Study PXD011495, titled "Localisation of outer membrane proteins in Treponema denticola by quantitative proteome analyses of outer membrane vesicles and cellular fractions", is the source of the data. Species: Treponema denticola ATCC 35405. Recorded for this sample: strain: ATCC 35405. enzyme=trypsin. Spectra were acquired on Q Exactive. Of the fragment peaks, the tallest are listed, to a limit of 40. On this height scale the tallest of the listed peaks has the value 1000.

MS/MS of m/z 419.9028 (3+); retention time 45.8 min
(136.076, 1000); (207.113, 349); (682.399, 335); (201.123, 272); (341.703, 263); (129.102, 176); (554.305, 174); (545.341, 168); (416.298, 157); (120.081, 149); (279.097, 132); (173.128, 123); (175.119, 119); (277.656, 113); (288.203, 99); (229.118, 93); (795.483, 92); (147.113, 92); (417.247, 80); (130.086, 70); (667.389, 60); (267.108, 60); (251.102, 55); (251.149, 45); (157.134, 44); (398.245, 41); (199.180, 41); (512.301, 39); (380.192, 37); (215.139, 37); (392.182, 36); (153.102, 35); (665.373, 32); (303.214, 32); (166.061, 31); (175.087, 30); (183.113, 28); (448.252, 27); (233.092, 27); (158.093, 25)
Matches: {"AYDLIHEIRK": 0.99}
Modifications: none
Molecular formula: C57H92N16O16
Theoretical neutral mass: 1256.6877 Da
Error: -0.9 ppm
Matched intensity: 74%
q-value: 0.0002
Measured neutral mass: 1256.687 Da
Ion assignments:
129.102: y1-H2O
130.086: y1-NH3
136.076: immonium Y
147.113: y1
201.123: int. DL-CO
207.113: a2
229.118: int. DL
251.102: int. YD-CO
251.149: int. IH
267.108: int. HE
279.097: int. YD
303.214: y2
341.703: y5(2+)
380.192: int. IHE
392.182: int. YDL
398.245: y6(2+)
416.298: y3
512.301: y8(2+)
545.341: y4
665.373: y5-NH3
682.399: y5
795.483: y6